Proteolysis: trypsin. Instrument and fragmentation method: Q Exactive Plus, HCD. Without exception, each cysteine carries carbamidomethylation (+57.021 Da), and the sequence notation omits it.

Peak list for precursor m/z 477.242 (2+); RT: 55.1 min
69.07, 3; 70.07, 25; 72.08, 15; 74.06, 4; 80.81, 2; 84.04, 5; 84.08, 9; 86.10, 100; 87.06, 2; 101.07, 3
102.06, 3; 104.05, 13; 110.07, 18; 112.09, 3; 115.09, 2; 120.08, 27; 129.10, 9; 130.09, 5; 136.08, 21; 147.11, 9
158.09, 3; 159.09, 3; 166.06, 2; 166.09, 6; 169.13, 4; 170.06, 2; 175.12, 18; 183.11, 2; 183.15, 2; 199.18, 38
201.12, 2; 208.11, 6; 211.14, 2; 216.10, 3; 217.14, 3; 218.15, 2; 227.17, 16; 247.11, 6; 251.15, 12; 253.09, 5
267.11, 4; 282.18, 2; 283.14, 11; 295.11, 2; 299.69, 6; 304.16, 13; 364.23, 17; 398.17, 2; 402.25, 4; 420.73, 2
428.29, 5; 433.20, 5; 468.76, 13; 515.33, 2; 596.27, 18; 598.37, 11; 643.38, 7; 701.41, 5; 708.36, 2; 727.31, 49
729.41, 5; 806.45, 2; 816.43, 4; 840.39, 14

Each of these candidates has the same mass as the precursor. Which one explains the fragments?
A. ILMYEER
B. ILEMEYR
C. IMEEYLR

A, namely ILMYEER. The number of matched b and y ions is 7 for A, 4 for B and 2 for C.

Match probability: 0.99
Annotation: 84.04 [immonium E-H2O] | 86.10 [immonium L/I] | 102.06 [immonium E] | 104.05 [immonium M] | 112.09 [immonium R-NH3] | 136.08 [immonium Y] | 158.09 [y1-NH3] | 175.12 [y1] | 199.18 [a2] | 227.17 [b2] | 267.11 [internal MY-CO] | 295.11 [internal MY] | 304.16 [y2] | 433.20 [y3] | 596.27 [y4] | 727.31 [y5] | 840.39 [y6]